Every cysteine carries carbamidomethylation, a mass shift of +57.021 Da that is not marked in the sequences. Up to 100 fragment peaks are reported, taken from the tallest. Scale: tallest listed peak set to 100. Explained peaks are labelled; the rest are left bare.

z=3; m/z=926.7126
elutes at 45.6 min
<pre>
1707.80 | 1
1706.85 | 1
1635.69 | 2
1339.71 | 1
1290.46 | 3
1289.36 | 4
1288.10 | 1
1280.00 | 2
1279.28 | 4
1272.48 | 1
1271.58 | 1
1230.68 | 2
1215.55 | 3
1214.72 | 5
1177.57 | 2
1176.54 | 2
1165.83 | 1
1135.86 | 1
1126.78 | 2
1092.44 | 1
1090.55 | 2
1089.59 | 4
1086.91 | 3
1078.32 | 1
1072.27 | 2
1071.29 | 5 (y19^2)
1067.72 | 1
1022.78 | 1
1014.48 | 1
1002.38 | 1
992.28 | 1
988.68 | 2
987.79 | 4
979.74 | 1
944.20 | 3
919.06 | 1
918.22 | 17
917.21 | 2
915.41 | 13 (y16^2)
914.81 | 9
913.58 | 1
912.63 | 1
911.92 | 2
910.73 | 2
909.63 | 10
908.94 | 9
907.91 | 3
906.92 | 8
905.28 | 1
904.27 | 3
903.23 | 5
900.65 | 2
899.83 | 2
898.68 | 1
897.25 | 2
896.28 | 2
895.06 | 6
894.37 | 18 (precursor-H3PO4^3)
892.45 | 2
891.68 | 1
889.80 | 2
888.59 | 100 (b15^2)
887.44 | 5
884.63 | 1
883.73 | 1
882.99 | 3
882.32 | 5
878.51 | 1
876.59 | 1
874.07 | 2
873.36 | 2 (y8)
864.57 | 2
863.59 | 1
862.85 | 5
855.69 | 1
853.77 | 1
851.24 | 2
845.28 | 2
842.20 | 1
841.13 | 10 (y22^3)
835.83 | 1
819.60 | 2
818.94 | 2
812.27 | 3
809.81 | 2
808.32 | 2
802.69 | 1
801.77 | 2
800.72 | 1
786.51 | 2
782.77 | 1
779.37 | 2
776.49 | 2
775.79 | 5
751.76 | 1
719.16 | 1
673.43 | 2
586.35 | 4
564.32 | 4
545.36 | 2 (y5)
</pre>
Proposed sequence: EESYES(ph)SGEHESLTMESLKPDEGK
Match confidence: 0.50
Other possibilities: EES(ph)YESSGEHESLTMESLKPDEGK - 0.25; EESYESS(ph)GEHESLTMESLKPDEGK - 0.10
Organism: Mus musculus
Precursor neutral mass: 2777.116 Da

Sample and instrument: Source organism: Mus musculus. Enzyme used for proteolysis: trypsin. Spectra from LTQ Orbitrap, fragmentation method CID. MS2 resolution: low (0.5 m/z tolerance).